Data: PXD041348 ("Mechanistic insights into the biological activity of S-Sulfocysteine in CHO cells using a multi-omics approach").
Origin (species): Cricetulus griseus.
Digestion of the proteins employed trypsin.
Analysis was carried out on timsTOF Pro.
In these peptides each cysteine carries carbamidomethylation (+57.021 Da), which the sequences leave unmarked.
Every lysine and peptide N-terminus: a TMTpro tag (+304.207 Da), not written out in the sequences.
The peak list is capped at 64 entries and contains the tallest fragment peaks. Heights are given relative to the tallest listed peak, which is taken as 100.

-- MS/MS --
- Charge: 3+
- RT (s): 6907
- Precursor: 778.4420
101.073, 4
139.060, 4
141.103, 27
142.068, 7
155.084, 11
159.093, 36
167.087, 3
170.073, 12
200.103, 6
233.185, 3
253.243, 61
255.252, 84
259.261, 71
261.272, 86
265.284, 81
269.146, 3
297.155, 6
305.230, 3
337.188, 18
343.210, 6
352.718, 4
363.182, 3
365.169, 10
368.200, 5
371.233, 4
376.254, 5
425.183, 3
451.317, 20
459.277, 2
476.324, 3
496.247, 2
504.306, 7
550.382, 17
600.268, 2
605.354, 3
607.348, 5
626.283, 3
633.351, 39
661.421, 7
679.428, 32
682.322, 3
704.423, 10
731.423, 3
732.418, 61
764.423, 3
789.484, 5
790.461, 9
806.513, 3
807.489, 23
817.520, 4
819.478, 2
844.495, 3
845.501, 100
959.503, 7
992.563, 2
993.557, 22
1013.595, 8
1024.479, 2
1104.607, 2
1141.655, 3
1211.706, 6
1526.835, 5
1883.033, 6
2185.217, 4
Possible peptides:
* AQEVLPAQAQWQEVK	secure, 99%
Modifications: only the fixed ones
Molecular formula: C93[13C]14H171N23[15N]4O30
Monoisotopic mass: 2332.3036 Da
Precursor mass error: +0.2 ppm
Explained intensity: 43%
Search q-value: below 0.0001
Observed mass: 2332.304 Da
Residues whose order the peaks leave open: P6-A7, A9-Q10
Ions assigned: immonium W at 159.093, AQ internal at 200.103, PAQ internal at 297.155, b1 at 376.254, y1 at 451.317, a2 at 476.324, PAQAQ internal at 496.247, b2 at 504.306, y2 at 550.382, a3 at 605.354, b3 at 633.351, y3-H2O at 661.421, y3 at 679.428, a4 at 704.423, b4 at 732.418, y4-H2O at 789.484, y4-NH3 at 790.461, y4 at 807.489, b5 at 845.501, y5 at 993.557, b7 at 1013.595, y6-NH3 at 1104.607, b8 at 1141.655, b11 at 1526.835, b14 at 1883.033